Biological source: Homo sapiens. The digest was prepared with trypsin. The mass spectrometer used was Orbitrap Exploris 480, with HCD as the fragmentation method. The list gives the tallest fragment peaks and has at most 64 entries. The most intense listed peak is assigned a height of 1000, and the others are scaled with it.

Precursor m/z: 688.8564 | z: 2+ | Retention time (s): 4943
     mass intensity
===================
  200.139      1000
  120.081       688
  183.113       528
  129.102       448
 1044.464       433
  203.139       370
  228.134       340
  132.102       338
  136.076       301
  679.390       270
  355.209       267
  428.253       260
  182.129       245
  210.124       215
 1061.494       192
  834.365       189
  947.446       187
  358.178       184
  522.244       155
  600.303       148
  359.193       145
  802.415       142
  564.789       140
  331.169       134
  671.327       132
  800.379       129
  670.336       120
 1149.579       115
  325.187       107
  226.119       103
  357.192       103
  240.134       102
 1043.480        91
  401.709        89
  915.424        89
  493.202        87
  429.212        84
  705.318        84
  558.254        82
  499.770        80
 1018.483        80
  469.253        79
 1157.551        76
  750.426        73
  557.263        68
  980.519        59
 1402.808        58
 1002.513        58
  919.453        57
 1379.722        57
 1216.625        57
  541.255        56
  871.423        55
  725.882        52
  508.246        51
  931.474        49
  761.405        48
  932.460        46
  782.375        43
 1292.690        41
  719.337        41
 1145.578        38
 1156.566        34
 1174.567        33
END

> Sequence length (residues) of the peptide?
12 residues in total.

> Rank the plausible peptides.
  QVFAENKDEIAL (confidence 0.99)

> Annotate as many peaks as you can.
132.102 y1; 203.139 y2; 931.474 y8; 1002.513 y9; 1149.579 y10; 228.134 b2; 1061.494 b9; 1174.567 b10; 210.124 b2-H2O; 357.192 b3-H2O; 358.178 b3-NH3; 429.212 b4-NH3; 558.254 b5-NH3; 915.424 b8-NH3; 1043.480 b9-H2O; 1044.464 b9-NH3; 522.244 b9-H2O^2; 1156.566 b10-H2O; 1157.551 b10-NH3; 200.139 a2; 120.081 immonium F

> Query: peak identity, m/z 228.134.
The annotation at m/z 228.134 is b2, which stands for the first 2 residues (QV), charge 1+.

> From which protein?
X-ray repair cross-complementing protein 5 (XRCC5, P13010), residues 45 to 56.